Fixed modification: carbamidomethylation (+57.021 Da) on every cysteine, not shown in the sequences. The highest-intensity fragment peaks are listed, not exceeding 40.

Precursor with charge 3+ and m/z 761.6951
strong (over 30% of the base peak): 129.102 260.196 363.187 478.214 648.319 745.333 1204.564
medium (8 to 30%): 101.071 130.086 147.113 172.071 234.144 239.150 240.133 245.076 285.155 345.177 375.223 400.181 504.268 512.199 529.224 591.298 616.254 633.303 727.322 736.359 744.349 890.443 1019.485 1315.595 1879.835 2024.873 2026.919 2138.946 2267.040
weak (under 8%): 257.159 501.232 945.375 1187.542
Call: KQFSSASSQQGQEEKEEDLK
Confidence in the match: 0.99
Formula: C94H151N27O39 | Bond coverage: 11 of 19
Peak annotations: 147.113 [y1], 260.196 [y2], 375.223 [y3], 504.268 [y4], 633.303 [y5], 890.443 [y7], 1019.485 [y8], 1204.564 [y10], 1879.835 [y17], 2026.919 [y18], 257.159 [b2], 736.359 [b7], 129.102 [y1-H2O], 130.086 [y1-NH3], 1187.542 [y10-NH3], 1315.595 [y11-NH3], 239.150 [b2-H2O], 240.133 [b2-NH3], 101.071 [Q immonium]

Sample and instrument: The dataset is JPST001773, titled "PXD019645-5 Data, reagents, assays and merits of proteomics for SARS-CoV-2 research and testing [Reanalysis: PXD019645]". Enzymatic digestion was performed using trypsin. What were the spectra measured on? Orbitrap Fusion Lumos.